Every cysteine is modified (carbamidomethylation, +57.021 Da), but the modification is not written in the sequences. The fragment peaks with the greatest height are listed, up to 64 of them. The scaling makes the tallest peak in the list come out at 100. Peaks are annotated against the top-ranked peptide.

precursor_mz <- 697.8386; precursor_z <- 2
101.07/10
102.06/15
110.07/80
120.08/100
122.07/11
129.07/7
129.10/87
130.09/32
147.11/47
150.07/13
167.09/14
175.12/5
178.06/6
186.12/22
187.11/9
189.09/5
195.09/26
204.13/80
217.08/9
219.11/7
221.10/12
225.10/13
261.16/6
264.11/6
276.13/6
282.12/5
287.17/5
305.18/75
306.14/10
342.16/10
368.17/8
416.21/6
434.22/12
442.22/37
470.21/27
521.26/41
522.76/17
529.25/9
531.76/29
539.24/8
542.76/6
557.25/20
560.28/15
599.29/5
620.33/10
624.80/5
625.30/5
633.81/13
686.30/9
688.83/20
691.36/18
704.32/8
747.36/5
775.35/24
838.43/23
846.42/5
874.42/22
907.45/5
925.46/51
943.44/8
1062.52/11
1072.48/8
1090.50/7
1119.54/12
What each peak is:
  147.11 y1 +K
  204.13 y2 +G
  305.18 y3 +T
  434.22 y4 +E
  521.26 y5 +S
  620.33 y6 +V
  691.36 y7 +A
  838.43 y8 +F
  925.46 y9 +S
  1062.52 y10 +H
  531.76 y10++
  1119.54 y11 +G
  560.28 y11++
  633.81 y12++ +F
  129.07 b2 +GA
  276.13 b3 +F
  470.21 b5 +GH
  557.25 b6 +S
  704.32 b7 +F
  775.35 b8 +A
  874.42 b9 +V
  1090.50 b11 +SE
  129.10 y1-H2O
  130.09 y1-NH3
  186.12 y2-H2O
  187.11 y2-NH3
  287.17 y3-H2O
  416.21 y4-H2O
  907.45 y9-H2O
  522.76 y10-H2O++
  624.80 y12-H2O++
  539.24 b6-H2O
  686.30 b7-H2O
  943.44 b10-H2O
  1072.48 b11-H2O
  101.07 a2
  442.22 a5
  529.25 a6
  747.36 a8
  846.42 a9
  688.83 precursor-H2O++
  167.09 internal GH-CO
  189.09 internal SE-CO
  195.09 internal GH
  217.08 internal SE
  219.11 internal AF
  225.10 internal HS
  264.11 internal GHS-H2O
  282.12 internal GHS
  306.14 internal SFA
  342.16 internal FGH
  102.06 imm(E)
  110.07 imm(H)
  120.08 imm(F)
  625.30 y12-H2O++ 13C
Candidates, best first:
1. GAFGHSFAVSETGK (prob. 99%)
PTMs: none
Precursor error: +0.0 ppm
Cleavages seen: 12 of 13
Precursor neutral mass: 1393.663 Da

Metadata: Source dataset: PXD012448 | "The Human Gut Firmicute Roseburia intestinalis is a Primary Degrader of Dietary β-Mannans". The specimen is from Roseburia intestinalis L1-82. The study asks how the gut Firmicute Roseburia intestinalis degrades dietary β-mannans. Cultures grown on YCFA with glucose or acetylated galactoglucomannan (AcGGM) as sole carbon source were compared by label-free proteomics of gel-fractionated proteins. The sample: strain: L1-82; genome: PRJNA30005; medium: YCFA with 0.5% acetylated galactoglucomannan; time: mid-exponential phase. Peptides were produced with trypsin as the protease. Precursors were fragmented using HCD; instrument: Q Exactive.